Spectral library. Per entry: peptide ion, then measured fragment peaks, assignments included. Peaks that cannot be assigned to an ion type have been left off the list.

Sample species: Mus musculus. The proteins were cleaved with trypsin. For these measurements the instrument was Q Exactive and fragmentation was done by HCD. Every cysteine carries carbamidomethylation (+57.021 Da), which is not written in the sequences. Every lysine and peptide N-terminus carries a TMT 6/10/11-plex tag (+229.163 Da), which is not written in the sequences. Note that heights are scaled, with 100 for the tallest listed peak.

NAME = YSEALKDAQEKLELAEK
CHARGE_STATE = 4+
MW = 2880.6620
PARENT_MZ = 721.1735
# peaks
136.076 [3] imm Y
230.171 [100] intact tag
365.239 [8] a(1)
376.276 [38] y(1)
393.234 [12] b(1)
480.267 [5] b(2)
505.320 [15] y(2)
575.848 [7] b(6)++
576.355 [26] y(3)
581.315 [3] a(3)
609.310 [15] b(3)
633.362 [44] b(7)++
644.917 [9] y(7)++
651.044 [5] b(11)+++
651.379 [7] b(11)+++ 13C
657.414 [3] int. ALKD
668.884 [6] b(8)++
680.346 [10] b(4)
688.739 [3] b(12)+++
689.441 [18] y(4)
709.441 [3] y(8)++
716.672 [4] p-H2O++++
716.922 [7] p-NH3++++
717.171 [5] p-NH3++++ 13C
731.750 [12] b(13)+++
732.913 [6] b(9)++
733.412 [7] b(9)++ 13C
758.461 [4] y(14)+++
793.128 [4] b(15)+++
793.437 [6] b(5)
797.432 [9] b(10)++
808.986 [17] y(10)++
818.484 [12] y(5)
830.487 [5] y(16)+++
836.143 [4] b(16)+++
866.500 [4] y(11)++
931.568 [11] y(6)
//
Confidence: secure, 99%